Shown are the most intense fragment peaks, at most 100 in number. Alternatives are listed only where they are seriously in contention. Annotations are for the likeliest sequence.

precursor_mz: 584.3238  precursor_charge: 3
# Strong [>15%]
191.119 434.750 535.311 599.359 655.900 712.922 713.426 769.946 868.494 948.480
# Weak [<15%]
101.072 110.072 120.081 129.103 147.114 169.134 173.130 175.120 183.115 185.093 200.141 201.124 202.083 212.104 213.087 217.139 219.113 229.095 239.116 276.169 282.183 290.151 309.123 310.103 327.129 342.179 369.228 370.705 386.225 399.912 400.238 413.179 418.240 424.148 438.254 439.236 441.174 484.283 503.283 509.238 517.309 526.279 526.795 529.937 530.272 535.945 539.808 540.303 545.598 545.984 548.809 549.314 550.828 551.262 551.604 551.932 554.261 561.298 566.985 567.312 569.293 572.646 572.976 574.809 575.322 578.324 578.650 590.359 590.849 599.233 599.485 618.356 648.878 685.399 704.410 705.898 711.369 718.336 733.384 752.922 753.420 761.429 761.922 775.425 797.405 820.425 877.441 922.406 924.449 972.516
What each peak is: 147.114 (y1 +K); 550.828 (y9++); 599.359 (y10++ +P); 655.900 (y11++ +I); 712.922 (y12++ +N); 769.946 (y13++ +N); 545.984 (y14+++ +P); 213.087 (b2 +DP); 327.129 (b3 +N); 441.174 (b4 +N); 554.261 (b5 +I); 129.103 (y1-H2O); 200.141 (y3-NH3++); 590.359 (y10-H2O++); 590.849 (y10-NH3++); 704.410 (y12-NH3++); 761.429 (y13-NH3++); 309.123 (b3-H2O); 310.103 (b3-NH3); 424.148 (b4-NH3); 185.093 (a2); 413.179 (a4); 578.324 (parent-H2O+++); 578.650 (parent-NH3+++); 342.179 (int. NNI); 713.426 (y12++ isotope)
Ranking:
1. DPNNIPTNRAELIRK [highly likely]
PTMs: none | Monoisotopic mass: 1749.9486 Da | Precursor mass error: +0.6 ppm | Bonds covered: 7 of 14 | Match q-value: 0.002 | Protein match: Fe-S oxidoreductase (SAMN02745219_00879, A0A1M6DAP5) | Residues: 74-88

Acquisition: Source species: Desulfofundulus sp. TPOSR. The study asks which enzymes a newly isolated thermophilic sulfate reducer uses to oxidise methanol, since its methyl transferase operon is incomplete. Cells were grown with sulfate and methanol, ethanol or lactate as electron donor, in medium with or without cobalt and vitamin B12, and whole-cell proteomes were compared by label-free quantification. Recorded for this sample: strain: TPOSR (DSM 110707); genome: GCF_011393055.1; material: cells; treatment: lactate (20 mM) as electron donor; time: mid-exponential phase. Cleaved with trypsin. Fragmentation: HCD; instrument: Orbitrap Exploris 480.